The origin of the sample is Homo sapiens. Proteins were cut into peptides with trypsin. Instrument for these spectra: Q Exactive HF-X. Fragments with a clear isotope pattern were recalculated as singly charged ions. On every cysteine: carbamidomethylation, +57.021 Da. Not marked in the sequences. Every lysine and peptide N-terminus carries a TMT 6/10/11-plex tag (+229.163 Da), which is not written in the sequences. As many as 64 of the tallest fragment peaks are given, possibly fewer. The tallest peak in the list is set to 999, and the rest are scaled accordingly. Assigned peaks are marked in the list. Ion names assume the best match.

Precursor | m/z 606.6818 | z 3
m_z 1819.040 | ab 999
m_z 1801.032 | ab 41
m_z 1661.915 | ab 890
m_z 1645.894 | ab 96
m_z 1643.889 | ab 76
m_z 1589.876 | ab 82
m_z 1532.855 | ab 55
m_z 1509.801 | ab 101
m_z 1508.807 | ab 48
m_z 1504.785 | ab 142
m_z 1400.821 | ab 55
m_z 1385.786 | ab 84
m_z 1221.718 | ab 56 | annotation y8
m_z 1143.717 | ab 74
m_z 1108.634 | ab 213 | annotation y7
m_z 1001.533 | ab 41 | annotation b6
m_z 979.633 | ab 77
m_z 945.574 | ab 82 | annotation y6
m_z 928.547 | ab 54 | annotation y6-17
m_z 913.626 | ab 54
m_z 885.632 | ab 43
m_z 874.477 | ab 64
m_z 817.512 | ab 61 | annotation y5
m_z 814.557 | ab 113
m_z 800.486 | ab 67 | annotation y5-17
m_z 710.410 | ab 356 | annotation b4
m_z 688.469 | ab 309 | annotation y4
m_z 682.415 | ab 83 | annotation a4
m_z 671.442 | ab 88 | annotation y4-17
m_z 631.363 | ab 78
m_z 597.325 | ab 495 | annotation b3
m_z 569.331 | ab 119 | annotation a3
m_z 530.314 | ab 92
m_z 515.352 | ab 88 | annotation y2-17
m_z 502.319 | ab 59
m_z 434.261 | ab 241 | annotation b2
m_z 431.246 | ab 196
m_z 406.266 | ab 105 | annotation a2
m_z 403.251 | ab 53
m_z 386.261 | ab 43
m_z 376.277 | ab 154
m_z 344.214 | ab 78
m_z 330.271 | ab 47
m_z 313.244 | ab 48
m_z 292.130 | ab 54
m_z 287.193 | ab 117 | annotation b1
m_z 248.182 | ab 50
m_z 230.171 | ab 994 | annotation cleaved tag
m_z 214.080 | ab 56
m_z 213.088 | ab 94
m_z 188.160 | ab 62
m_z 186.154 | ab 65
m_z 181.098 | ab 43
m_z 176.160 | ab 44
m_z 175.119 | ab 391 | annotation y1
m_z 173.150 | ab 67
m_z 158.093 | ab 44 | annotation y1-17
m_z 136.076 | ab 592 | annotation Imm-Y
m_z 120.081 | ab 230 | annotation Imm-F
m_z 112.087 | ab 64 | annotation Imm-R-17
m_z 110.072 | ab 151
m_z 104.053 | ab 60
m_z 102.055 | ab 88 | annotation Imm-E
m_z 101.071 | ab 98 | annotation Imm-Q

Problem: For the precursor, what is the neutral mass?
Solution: Taking the proton mass 1.00728 off the m/z and then multiplying by 3 gives 1817.024 Da.

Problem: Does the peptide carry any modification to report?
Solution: No reportable modification.

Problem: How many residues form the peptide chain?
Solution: It has 11 residues.

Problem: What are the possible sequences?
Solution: GFYIYQEGVKR
Confidence in the match: confident, 99%
Next best: -

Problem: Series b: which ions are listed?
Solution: b1, b2, b3, b4 and b6.